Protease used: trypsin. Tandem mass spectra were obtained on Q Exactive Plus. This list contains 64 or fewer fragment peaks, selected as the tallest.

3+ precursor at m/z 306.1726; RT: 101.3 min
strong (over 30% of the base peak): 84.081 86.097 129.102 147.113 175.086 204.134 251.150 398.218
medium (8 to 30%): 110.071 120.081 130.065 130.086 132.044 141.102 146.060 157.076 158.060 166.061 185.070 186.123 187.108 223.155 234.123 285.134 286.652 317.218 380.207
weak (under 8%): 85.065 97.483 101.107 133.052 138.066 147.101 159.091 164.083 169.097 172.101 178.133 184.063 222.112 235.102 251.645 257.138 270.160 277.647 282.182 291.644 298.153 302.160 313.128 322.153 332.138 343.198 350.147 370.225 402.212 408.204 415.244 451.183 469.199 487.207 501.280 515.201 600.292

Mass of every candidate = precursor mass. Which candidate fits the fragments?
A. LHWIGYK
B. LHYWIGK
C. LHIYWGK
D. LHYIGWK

LHYWIGK, candidate B. In terms of matched b and y ions, the counts are 3 for A, 6 for B, 4 for C and 3 for D.

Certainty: 0.99
Explained peaks: imm. L/I = 86.097 | b2 = 251.150 | y2 = 204.134 | imm. K-NH3 = 84.081 | y1-H2O = 129.102 | y1 = 147.113 | y1-NH3 = 130.086 | imm. H = 110.071 | y3 = 317.218 | y2-H2O = 186.123 | y2-NH3 = 187.108 | a2 = 223.155 | imm. K = 101.107 | b4-H2O++ = 291.644 | imm. W = 159.091 | int HYW = 487.207 | b4 = 600.292 | int YW = 350.147 | y6++ = 402.212 | int YW-CO = 322.153